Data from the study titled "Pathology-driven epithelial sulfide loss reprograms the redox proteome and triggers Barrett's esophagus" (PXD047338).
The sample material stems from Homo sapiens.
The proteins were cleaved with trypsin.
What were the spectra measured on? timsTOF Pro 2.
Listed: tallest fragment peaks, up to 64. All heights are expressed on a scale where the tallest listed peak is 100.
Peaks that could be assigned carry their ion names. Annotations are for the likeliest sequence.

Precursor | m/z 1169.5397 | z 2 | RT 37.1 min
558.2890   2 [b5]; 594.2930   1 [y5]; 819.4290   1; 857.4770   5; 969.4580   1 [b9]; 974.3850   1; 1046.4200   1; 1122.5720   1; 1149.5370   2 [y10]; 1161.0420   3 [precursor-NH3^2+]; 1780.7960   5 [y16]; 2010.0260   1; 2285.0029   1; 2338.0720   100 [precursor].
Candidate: LSQQTPGQEGYQNQGQGFQSR - tentative, 60%; alternatively something unlisted - tentative, 40%